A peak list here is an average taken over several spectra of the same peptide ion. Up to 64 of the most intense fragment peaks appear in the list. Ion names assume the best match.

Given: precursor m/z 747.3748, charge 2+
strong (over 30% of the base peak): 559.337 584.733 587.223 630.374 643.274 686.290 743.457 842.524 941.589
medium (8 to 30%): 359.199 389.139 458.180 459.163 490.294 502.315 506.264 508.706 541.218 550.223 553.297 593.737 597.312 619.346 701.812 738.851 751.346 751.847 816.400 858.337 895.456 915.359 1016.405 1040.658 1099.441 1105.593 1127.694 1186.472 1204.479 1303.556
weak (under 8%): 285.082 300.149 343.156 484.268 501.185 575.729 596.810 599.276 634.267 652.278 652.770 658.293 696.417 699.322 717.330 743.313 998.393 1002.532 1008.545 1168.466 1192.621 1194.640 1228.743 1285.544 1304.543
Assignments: 359.199 = y3, 506.264 = y4, 619.346 = y5, 895.456 = y7, 1008.545 = y8, 1105.593 = y9, 553.297 = y9++, 1192.621 = y10, 596.810 = y10++, 389.139 = b3, 599.276 = b5, 738.851 = p-NH3++
Proposed sequence: WDSPLFELFPSR (fairly high)
Mods: none
Theoretical neutral mass: 1492.7351 Da
Intensity explained: 11%
Backbone bonds with an ion: 7 of 11

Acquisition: Origin (species): Zea mays. The experiment used CID for fragmentation.